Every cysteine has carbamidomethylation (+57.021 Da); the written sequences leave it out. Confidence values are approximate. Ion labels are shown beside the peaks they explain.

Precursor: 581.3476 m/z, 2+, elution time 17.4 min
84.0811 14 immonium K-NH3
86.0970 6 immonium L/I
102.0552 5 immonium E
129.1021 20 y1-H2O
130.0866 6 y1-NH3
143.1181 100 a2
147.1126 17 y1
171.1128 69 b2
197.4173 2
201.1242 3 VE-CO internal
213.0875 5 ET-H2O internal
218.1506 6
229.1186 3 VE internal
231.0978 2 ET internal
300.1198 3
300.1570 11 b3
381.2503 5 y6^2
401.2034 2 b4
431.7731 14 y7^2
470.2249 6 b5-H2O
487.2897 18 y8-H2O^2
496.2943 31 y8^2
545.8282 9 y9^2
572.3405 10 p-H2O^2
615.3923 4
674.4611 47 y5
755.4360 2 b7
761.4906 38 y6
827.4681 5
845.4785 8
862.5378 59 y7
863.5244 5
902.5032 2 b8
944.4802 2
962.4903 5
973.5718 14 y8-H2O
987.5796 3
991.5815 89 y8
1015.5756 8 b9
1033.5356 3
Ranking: {"AVETSPK[Trimethyl]FIK": "very likely"}
Modifications: trimethylation on K7; Elemental formula: C55H92N12O15; Theoretical neutral mass: 1160.6805 Da; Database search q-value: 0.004; From protein: Elongation factor 1-alpha (TEF, Q09069); Residues: 385-394; Observed mass: 1160.681 Da; Residues whose order the peaks leave open: P6-K7

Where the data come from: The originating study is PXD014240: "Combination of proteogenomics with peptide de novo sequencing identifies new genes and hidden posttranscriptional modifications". organism=Sordaria macrospora. The sample: strain: R19027 (wild type); genotype: wild type; genome: PRJNA391581; material: mycelium; time: 7 days; medium: BMM liquid medium; method: trypsin digestion, pH 8. Digestion enzyme: trypsin.